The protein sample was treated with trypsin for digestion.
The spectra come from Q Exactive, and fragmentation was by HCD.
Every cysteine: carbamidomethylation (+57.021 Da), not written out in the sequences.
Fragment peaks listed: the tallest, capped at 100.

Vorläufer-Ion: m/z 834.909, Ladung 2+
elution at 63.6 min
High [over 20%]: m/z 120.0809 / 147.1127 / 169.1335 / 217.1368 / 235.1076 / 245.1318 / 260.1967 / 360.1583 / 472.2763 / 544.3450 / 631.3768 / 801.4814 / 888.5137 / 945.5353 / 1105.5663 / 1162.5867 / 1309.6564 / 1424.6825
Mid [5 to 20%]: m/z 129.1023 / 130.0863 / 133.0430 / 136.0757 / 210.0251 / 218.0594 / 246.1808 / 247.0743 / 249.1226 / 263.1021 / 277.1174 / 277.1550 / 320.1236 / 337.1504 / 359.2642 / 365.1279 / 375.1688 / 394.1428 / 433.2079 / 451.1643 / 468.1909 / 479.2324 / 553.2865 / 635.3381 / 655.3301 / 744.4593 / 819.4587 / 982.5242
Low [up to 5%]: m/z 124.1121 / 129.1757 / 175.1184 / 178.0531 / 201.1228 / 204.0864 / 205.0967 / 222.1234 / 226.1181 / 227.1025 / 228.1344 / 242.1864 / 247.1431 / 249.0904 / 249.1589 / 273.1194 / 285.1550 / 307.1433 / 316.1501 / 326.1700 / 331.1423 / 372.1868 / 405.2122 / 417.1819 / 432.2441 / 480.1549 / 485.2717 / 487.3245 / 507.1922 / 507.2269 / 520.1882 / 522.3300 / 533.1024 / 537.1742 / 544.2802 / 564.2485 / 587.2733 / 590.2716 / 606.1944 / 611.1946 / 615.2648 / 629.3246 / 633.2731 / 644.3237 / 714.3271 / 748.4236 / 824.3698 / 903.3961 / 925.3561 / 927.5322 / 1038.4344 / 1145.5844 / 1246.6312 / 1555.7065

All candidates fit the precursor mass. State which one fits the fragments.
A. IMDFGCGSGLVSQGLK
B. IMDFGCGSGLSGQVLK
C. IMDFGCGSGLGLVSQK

B
Matched b and y ions stand at 20 for A, 22 for B and 19 for C.

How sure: almost certain, 99%
Ions assigned:
120.0809	imm F
129.1023	y1-H2O
130.0863	y1-NH3
133.0430	imm C(cam)
147.1127	y1
201.1228	internal LS
205.0967	internal FG
217.1368	a2
218.0594	internal GC
228.1344	internal QV
235.1076	internal DF-CO
242.1864	y2-H2O
245.1318	b2
247.0743	internal MD
260.1967	y2
263.1021	internal DF
273.1194	internal SGQ
285.1550	internal GQV
320.1236	internal DFG
359.2642	y3
360.1583	b3
365.1279	internal FGC
372.1868	internal SGQV
394.1428	internal MDF
451.1643	internal MDFG
479.2324	a4
480.1549	internal DFGC
487.3245	y4
507.2269	b4
544.2802	y11-H2O(2+)
544.3450	y5
553.2865	y11(2+)
564.2485	b5
631.3768	y6
655.3301	y13(2+)
744.4593	y7
801.4814	y8
888.5137	y9
925.3561	b9
927.5322	y10-H2O
945.5353	y10
1038.4344	b10
1105.5663	y11
1162.5867	y12
1309.6564	y13
1424.6825	y14